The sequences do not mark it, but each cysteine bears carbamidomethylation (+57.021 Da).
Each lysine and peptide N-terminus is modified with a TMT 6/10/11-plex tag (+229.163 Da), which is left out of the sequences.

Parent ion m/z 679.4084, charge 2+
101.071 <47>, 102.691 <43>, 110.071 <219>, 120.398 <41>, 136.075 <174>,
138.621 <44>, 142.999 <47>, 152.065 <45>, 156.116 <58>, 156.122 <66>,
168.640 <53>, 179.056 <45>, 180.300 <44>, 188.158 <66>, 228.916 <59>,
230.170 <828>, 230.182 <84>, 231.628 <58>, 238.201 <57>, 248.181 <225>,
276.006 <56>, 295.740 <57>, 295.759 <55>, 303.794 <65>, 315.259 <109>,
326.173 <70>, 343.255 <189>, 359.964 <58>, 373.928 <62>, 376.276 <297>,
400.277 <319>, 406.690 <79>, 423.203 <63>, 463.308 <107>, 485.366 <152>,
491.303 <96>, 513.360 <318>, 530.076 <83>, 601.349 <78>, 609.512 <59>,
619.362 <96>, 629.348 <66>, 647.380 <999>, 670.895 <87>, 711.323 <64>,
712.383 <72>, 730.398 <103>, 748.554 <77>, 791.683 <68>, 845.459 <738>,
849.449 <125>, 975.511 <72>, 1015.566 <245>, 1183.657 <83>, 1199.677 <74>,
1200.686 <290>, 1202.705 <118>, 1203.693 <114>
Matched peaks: 230.17 tag ion, 315.26 a1, 343.26 b1, 376.28 y1, 400.28 b2, 485.37 a3, 513.36 b3, 601.35 y3-18, 619.36 y3, 670.90 prec-17(2+), 730.40 y4-18, 845.46 y5, 1015.57 y7
Peptide: LGLPEENK [probable]
Theoretical neutral mass: 1356.8019 Da; Precursor mass error: +0.3 ppm; Matched intensity: 44%; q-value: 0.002; From protein: Chloride channel CLIC-like protein 1 (CLCC1, A0ABI7ZH99); Position in protein: 111-118; Neutral mass: 1356.802 Da; Residues the ladder does not order: P4-E5, E6-N7

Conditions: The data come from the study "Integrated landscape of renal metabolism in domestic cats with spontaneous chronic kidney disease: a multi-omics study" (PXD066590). The sample was prepared from Felis catus. Sample details: material: kidney cortex. Digestion of the proteins employed trypsin. Recorded on Orbitrap Fusion Lumos.